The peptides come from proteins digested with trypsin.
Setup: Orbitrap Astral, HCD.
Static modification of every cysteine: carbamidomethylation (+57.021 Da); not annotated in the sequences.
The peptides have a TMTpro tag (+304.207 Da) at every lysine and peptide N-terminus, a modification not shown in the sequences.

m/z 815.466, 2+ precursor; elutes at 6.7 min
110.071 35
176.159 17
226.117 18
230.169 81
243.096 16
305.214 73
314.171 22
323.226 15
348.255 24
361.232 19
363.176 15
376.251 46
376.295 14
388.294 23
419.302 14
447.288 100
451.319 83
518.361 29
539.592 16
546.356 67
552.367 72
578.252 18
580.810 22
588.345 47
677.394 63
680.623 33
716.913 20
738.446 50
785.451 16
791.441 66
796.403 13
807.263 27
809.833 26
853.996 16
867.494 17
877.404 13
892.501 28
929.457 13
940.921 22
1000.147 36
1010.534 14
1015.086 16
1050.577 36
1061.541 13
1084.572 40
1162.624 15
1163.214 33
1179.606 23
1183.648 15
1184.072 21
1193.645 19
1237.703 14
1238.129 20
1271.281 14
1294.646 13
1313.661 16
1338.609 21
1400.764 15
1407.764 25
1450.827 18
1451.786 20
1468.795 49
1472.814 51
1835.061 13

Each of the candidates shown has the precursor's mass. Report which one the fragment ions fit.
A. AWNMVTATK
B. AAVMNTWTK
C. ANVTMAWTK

B, i.e. AAVMNTWTK. Matching the b and y ions to the spectrum gives 4 for A, 11 for B and 6 for C.

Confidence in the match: 0.99
Peak annotations: intact tag = 305.21, a_1 = 348.26, b_1 = 376.25, b_2 = 447.29, y_1 = 451.32, a_3 = 518.36, b_3 = 546.36, y_2 = 552.37, b_4 = 677.39, y_3 = 738.45, b_5 = 791.44, b_7-NH3 = 1061.54, y_6 = 1084.57, b_8 = 1179.61, y_7 = 1183.65